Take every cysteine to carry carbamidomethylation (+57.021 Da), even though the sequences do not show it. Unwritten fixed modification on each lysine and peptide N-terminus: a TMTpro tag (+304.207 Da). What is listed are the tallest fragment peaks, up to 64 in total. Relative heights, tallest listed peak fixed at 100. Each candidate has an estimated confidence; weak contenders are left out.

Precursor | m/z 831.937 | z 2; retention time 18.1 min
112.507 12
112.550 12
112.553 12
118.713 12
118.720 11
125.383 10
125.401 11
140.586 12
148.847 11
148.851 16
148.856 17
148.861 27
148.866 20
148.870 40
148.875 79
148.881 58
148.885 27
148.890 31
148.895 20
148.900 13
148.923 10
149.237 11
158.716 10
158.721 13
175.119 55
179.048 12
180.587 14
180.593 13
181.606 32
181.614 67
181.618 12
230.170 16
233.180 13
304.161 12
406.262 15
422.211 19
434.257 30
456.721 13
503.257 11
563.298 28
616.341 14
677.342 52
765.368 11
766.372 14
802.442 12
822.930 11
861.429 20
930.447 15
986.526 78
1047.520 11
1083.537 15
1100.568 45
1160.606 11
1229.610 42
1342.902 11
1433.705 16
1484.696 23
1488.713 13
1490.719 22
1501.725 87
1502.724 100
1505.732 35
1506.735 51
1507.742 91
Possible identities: {"EENPSSVLAQER": 0.99}
Chemical formula: C63[13C]7H116N18[15N]2O26
Monoisotopic mass: 1661.8545 Da
Share of listed intensity explained: 29%
Bonds covered: 8 of 11
From protein: Glucocorticoid receptor (NR3C1, P04150)
Location: 12-23
Observed mass: 1661.859 Da
Peak identities:
112.507 12 ?
112.550 12 ?
112.553 12 ?
118.713 12 ?
118.720 11 ?
125.383 10 ?
125.401 11 ?
140.586 12 ?
148.847 11 ?
148.851 16 ?
148.856 17 ?
148.861 27 ?
148.866 20 ?
148.870 40 ?
148.875 79 ?
148.881 58 ?
148.885 27 ?
148.890 31 ?
148.895 20 ?
148.900 13 ?
148.923 10 ?
149.237 11 ?
158.716 10 ?
158.721 13 ?
175.119 55 y1
179.048 12 ?
180.587 14 ?
180.593 13 ?
181.606 32 ?
181.614 67 ?
181.618 12 ?
230.170 16 ?
233.180 13 ?
304.161 12 y2
406.262 15 a1
422.211 19 ?
434.257 30 b1
456.721 13 ?
503.257 11 y4
563.298 28 b2
616.341 14 y5
677.342 52 b3
765.368 11 ?
766.372 14 ?
802.442 12 y7
822.930 11 prec-H2O++
861.429 20 b5
930.447 15 b6-H2O
986.526 78 y9
1047.520 11 b7
1083.537 15 y10-NH3
1100.568 45 y10
1160.606 11 b8
1229.610 42 y11
1342.902 11 ?
1433.705 16 ?
1484.696 23 ?
1488.713 13 ?
1490.719 22 ?
1501.725 87 ?
1502.724 100 ?
1505.732 35 ?
1506.735 51 ?
1507.742 91 ?

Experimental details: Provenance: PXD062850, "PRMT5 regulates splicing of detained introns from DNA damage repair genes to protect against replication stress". Organism: Homo sapiens. Sample conditions: material: Merkel cell carcinoma cells. For digestion, trypsin was used. The measurements used Orbitrap Eclipse as the mass spectrometer and HCD for fragmentation.